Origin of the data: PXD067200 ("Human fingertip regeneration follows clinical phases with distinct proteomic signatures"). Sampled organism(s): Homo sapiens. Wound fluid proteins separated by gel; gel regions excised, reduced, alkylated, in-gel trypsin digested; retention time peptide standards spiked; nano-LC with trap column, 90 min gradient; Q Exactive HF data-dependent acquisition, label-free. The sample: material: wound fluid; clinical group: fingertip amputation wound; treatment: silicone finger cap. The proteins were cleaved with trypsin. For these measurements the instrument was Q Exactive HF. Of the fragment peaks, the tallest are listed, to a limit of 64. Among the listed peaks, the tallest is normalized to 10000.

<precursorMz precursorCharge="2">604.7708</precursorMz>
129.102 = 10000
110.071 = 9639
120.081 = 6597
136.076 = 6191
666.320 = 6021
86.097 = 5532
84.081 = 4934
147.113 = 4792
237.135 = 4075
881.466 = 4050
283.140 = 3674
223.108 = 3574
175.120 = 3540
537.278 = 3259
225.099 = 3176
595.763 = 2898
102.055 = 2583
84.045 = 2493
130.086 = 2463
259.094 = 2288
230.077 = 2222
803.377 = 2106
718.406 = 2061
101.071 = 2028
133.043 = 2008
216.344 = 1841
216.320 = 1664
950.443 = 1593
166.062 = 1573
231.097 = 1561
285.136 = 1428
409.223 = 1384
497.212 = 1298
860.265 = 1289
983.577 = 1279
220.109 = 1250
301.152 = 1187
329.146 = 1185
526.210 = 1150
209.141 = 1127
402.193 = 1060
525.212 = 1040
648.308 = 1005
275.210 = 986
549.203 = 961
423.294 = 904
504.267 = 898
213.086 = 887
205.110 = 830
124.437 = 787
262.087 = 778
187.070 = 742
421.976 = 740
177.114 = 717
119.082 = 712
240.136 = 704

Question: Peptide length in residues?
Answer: A total of 9 residues.

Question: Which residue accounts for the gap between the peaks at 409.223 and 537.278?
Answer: The difference is 128.055, which corresponds to glutamine (Q), residue mass 128.059.

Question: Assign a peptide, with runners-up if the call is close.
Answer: EEFHEQSFR
Match probability: 99%

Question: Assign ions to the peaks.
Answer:
mz,ion
84.045,E-H2O immonium
101.071,Q immonium
102.055,a1+
110.071,H immonium
120.081,F immonium
175.120,y1+
231.097,a2+
259.094,b2+
402.193,y6++
409.223,y3+
525.212,b4-H2O+
537.278,y4+
595.763,prec-H2O++
648.308,y5-H2O+
666.320,y5+
803.377,y6+
950.443,y7+

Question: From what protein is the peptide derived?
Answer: Factor VII-activating protease (HABP2, Q14520), residues 383 to 391.

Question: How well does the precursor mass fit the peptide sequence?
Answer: theoretical_mz=604.7702; error=+1.0 ppm.